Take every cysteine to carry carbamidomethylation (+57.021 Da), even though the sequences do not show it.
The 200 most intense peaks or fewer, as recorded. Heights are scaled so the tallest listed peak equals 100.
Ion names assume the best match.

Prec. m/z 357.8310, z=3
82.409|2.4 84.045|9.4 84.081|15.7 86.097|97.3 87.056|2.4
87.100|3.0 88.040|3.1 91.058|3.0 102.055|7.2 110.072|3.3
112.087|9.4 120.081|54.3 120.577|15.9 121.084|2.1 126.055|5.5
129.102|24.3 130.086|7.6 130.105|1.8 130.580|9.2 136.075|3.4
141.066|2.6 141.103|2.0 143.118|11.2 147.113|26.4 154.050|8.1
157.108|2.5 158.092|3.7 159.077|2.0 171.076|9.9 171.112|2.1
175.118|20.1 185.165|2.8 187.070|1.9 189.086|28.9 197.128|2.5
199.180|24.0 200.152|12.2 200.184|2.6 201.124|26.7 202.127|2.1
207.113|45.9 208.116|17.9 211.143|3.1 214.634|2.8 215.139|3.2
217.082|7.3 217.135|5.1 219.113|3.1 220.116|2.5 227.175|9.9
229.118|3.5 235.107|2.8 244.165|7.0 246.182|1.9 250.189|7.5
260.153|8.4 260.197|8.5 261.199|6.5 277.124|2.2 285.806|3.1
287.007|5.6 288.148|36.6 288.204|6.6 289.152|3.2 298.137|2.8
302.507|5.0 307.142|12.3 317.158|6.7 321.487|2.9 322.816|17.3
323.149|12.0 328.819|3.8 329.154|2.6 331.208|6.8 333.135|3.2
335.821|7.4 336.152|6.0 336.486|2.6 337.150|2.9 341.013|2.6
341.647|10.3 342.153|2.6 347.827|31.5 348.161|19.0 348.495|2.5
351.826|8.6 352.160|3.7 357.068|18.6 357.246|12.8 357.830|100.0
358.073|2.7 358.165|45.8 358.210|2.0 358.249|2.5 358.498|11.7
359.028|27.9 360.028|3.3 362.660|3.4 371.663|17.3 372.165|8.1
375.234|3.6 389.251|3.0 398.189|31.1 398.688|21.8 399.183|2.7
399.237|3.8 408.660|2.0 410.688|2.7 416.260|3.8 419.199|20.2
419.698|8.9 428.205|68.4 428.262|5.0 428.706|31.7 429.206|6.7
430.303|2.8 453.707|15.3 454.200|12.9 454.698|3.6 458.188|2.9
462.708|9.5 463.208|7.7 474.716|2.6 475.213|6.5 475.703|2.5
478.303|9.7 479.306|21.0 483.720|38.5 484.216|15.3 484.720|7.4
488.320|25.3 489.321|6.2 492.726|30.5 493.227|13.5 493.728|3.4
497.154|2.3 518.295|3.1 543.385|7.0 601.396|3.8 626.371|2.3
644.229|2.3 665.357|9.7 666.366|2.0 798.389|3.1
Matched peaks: 175.118 y1 +R, 331.208 y3 +GV, 428.262 y4 +P, 214.634 y4^2, 371.663 y6^2 +E[Cation:Ca]F, 428.205 y7^2 +L, 285.806 y7^3, 492.726 y8^2 +E, 328.819 y8^3, 217.082 b2 +SE, 497.154 b4 +LE[Cation:Ca], 644.229 b5 +F, 157.108 y1-H2O, 158.092 y1-NH3, 362.660 y6-H2O^2, 419.199 y7-H2O^2, 483.720 y8-H2O^2, 484.216 y8-NH3^2, 189.086 a2, 351.826 precursor-H2O^3, 357.830 precursor^3, 84.045 E-H2O immonium, 86.097 L/I immonium, 102.055 E immonium, 112.087 R-NH3 immonium, 120.081 F immonium, 87.100 L/I immonium M+1, 121.084 F immonium M+1, 329.154 y8^3 M+1, 352.160 precursor-H2O^3 M+1, 358.165 precursor^3 M+1, 358.498 precursor^3 M+2, 372.165 y6^2 M+1, 419.698 y7-H2O^2 M+1, 428.706 y7^2 M+1, 429.206 y7^2 M+2, 484.720 y8-NH3^2 M+1, 493.227 y8^2 M+1, 493.728 y8^2 M+2
Call: SELEFPGVR with a calcium ion in place of two protons (+37.947 Da); the site is not settled (90%)

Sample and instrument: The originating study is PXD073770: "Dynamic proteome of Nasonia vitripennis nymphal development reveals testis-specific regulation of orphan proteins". The sample material stems from Nasonia vitripennis. Digestion protease: trypsin. The spectra were recorded on Q Exactive HF.